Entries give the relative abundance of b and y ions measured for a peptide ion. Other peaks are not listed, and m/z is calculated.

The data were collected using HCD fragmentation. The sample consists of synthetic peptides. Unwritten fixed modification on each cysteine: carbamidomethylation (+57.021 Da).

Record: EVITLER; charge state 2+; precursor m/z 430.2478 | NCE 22
175.119 [5][y1]  229.118 [21][b2]  259.650 [8][y4++]  304.162 [19][y2]  316.192 [34][y5++]
342.202 [2][b3]  365.727 [1][y6++]  417.246 [36][y3]  443.250 [1][b4]  518.293 [100][y4]
631.377 [64][y5]  730.446 [1][y6]

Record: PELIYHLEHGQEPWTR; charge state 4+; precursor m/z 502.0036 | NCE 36
175.119 [16][y1]  227.103 [32][b2]  276.167 [16][y2]  280.153 [23][y4++]  340.187 [28][b3]
377.200 [5][b6++]  378.198 [5][b9+++]  397.205 [1][b10+++]  437.214 [2][y7++]  439.891 [4][b11+++]
453.271 [8][b4]  462.246 [31][y3]  463.893 [1][y11+++]  482.905 [1][b12+++]  498.263 [4][b8++]
505.744 [8][y8++]  518.248 [3][y12+++]  559.299 [100][y4]  566.793 [5][b9++]  570.265 [1][y9++]
595.304 [9][b10++]  616.334 [5][b5]  626.807 [3][y10++]  659.333 [5][b11++]  688.341 [12][y5]
695.337 [6][y11++]  723.854 [1][b12++]  753.393 [5][b6]  776.868 [6][y12++]  816.400 [3][y6]
833.410 [1][y13++]  873.421 [14][y7]  995.520 [3][b8]  1010.480 [5][y8]  1139.523 [4][y9]
1252.607 [3][y10]

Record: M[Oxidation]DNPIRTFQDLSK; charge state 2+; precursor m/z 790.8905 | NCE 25
147.113 [21][y1]  234.145 [42][y2]  263.070 [7][b2]  347.229 [43][y3]  377.113 [7][b3]
462.256 [11][y4]  560.266 [4][b9++]  587.249 [2][b5]  590.314 [4][y5]  602.838 [5][y10++]
617.780 [29][b10++]  659.859 [100][y11++]  674.322 [5][b11++]  717.373 [2][y12++]  717.838 [10][b12++]
737.383 [5][y6]  743.350 [5][b6]  838.430 [5][y7]  844.398 [2][b7]  991.467 [4][b8]
994.532 [5][y8]  1119.525 [9][b9]  1204.668 [5][y10]  1234.552 [34][b10]  1347.636 [26][b11]
1434.668 [17][b12]

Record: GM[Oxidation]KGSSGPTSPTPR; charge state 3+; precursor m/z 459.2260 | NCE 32
175.119 [6][y1]  205.064 [4][b2]  235.640 [24][y4++]  272.172 [14][y2]  279.156 [3][y5++]
311.137 [1][b7++]  333.159 [1][b3]  359.663 [2][b8++]  373.219 [11][y3]  378.206 [5][y7++]
390.181 [4][b4]  410.187 [3][b9++]  470.272 [100][y4]  477.213 [4][b5]  557.304 [44][y5]
564.245 [4][b6]  586.307 [2][y12++]  621.266 [24][b7]  658.352 [23][y6]  755.405 [3][y7]
819.367 [1][b9]  906.399 [1][b10]

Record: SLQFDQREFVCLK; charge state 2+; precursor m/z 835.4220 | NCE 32
147.113 [60][y1]  201.123 [39][b2]  260.197 [58][y2]  329.182 [34][b3]  420.228 [100][y3]
476.250 [5][b4]  502.743 [10][b8++]  519.296 [25][y4]  540.287 [38][y8++]  576.278 [16][b9++]
591.277 [6][b5]  597.800 [6][y9++]  625.812 [10][b10++]  666.364 [16][y5]  671.335 [14][y10++]
705.827 [6][b11++]  735.364 [50][y11++]  791.906 [15][y12++]  795.407 [13][y6]  875.437 [10][b7]
951.508 [16][y7]  1004.480 [26][b8]  1079.567 [45][y8]  1151.548 [46][b9]  1194.594 [32][y9]
1250.616 [90][b10]  1341.662 [45][y10]  1410.647 [48][b11]  1469.721 [20][y11]  1523.731 [26][b12]

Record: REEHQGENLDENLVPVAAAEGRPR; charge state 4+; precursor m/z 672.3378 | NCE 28
175.119 [6][y1]  243.151 [3][y4++]  272.172 [4][y2]  340.659 [26][b5++]  369.170 [11][b6++]
378.709 [3][y7++]  414.228 [3][y8++]  415.194 [5][b3]  433.691 [33][b7++]  490.713 [59][b8++]
512.288 [100][y10++]  547.255 [37][b9++]  552.253 [26][b4]  561.823 [41][y11++]  604.768 [40][b10++]
607.659 [4][y17+++]  618.365 [24][y12++]  644.313 [8][b17+++]  669.289 [25][b11++]  675.386 [40][y13++]
680.311 [8][b5]  726.311 [32][b12++]  737.333 [3][b6]  739.907 [38][y14++]  756.411 [3][y7]
782.853 [35][b13++]  797.421 [78][y15++]  832.387 [17][b14++]  853.963 [18][y16++]  866.375 [8][b7]
880.914 [6][b15++]  910.984 [14][y17++]  980.418 [4][b8]  1004.016 [14][y19++]  1023.569 [10][y10]

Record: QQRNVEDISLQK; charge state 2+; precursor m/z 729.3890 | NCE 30
147.113 [33][y1]  275.171 [38][y2]  388.255 [19][y3]  413.226 [5][b3]  435.707 [19][b7++]
475.287 [37][y4]  492.249 [10][b8++]  535.765 [28][b9++]  588.372 [47][y5]  592.307 [6][b10++]
626.337 [9][b5]  656.336 [11][b11++]  665.360 [2][y11++]  703.398 [10][y6]  755.379 [18][b6]
832.441 [7][y7]  870.406 [100][b7]  931.509 [2][y8]  983.490 [40][b8]  1045.552 [2][y9]
1070.522 [41][b9]  1183.607 [67][b10]  1311.665 [30][b11]  1329.712 [5][y11]

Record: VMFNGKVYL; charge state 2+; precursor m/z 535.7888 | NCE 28
132.102 [100][y1]  231.116 [31][b2]  295.165 [71][y2]  420.734 [6][y7++]  579.350 [18][y5]
677.344 [8][b6]  693.393 [19][y6]  840.461 [48][y7]  939.476 [40][b8]  971.502 [9][y8]

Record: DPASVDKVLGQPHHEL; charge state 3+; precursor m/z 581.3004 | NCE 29
132.102 [100][y1]  213.087 [41][b2]  284.124 [31][b3]  316.661 [23][y5++]  371.156 [13][b4]
398.203 [25][y3]  409.201 [8][y7++]  465.743 [8][y8++]  515.277 [11][y9++]  579.325 [12][y10++]
632.315 [67][y5]  636.838 [17][y11++]  686.373 [23][y12++]  729.889 [69][y13++]  760.374 [8][y6]
765.407 [60][y14++]  805.900 [19][b15++]  812.415 [15][b8]  817.395 [40][y7]  930.479 [31][y8]
1029.548 [10][y9]

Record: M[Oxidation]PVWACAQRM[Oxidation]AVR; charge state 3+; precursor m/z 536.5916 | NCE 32
175.119 [23][y1]  245.095 [17][b2]  274.187 [2][y2]  324.684 [2][y5++]  344.164 [20][b3]
345.224 [3][y3]  388.713 [4][y6++]  424.232 [9][y7++]  492.260 [3][y4]  504.247 [37][y8++]
530.243 [3][b4]  539.766 [59][y9++]  558.758 [2][b9++]  632.806 [100][y10++]  682.340 [44][y11++]
730.866 [42][y12++]

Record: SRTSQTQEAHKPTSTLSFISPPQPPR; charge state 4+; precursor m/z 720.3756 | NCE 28
175.119 [6][y1]  297.672 [9][y5++]  346.198 [52][y6++]  369.224 [16][y3]  389.714 [7][y7++]
497.283 [4][y4]  560.279 [3][b5]  594.336 [34][y5]  614.310 [12][b17+++]  627.813 [13][b11++]
661.326 [3][b6]  663.333 [8][b18+++]  691.389 [90][y6]  726.863 [4][b13++]  730.038 [7][b20+++]
762.389 [4][b21+++]  770.379 [5][b14++]  778.421 [100][y7]  789.385 [7][b7]  820.903 [5][b15++]
877.445 [13][b16++]  891.505 [20][y8]  918.428 [6][b8]  920.961 [22][b17++]  989.465 [6][b9]
994.495 [35][b18++]  1051.037 [8][b19++]  1094.553 [9][b20++]  1125.605 [3][y10]  1126.524 [9][b10]
1254.619 [4][b11]

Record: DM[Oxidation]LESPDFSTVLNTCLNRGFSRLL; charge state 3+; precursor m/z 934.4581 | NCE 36
132.102 [4][y1]  245.186 [5][y2]  263.070 [100][b2]  376.154 [28][b3]  505.196 [9][b4]
592.228 [2][b5]  618.338 [2][y10++]  692.409 [3][y6]  725.883 [4][y12++]  782.425 [6][y13++]
831.959 [3][y14++]  882.483 [5][y15++]  925.999 [10][y16++]  999.533 [19][y17++]  1057.047 [6][y18++]
1105.573 [39][y19++]  1149.089 [25][y20++]  1213.610 [10][y21++]  1270.152 [5][y22++]

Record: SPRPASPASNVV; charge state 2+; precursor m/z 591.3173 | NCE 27
118.086 [2][y1]  185.092 [1][b2]  217.155 [16][y2]  298.661 [1][b6++]  331.198 [2][y3]
341.193 [8][b3]  347.188 [8][b7++]  382.706 [26][b8++]  418.230 [2][y4]  426.222 [19][b9++]
483.244 [80][b10++]  489.267 [3][y5]  509.283 [7][b5]  532.778 [100][b11++]  547.801 [1][y11++]
586.320 [7][y6]  596.315 [37][b6]  673.352 [1][y7]  693.368 [1][b7]  764.405 [32][b8]
841.441 [2][y9]  851.437 [21][b9]  965.480 [77][b10]  997.543 [1][y10]  1064.548 [4][b11]

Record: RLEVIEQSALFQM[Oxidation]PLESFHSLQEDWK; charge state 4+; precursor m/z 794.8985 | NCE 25
147.113 [24][y1]  333.192 [48][y2]  370.719 [15][b6++]  434.748 [9][b7++]  478.264 [35][b8++]
498.303 [39][b4]  513.783 [7][b9++]  539.263 [13][y13+++]  570.325 [15][b10++]  611.388 [61][b5]
630.961 [8][y15+++]  703.323 [12][y11++]  705.320 [12][y5]  717.679 [8][y17+++]  740.430 [60][b6]
781.406 [20][b13++]  808.391 [100][y13++]  818.404 [15][y6]  868.489 [20][b7]  881.909 [53][y14++]
905.436 [45][y7]  945.938 [24][y15++]  955.521 [27][b8]  1019.472 [65][y16++]  1026.558 [94][b9]
1042.495 [14][y8]  1076.014 [30][y17++]  1139.642 [39][b10]  1276.596 [12][y10]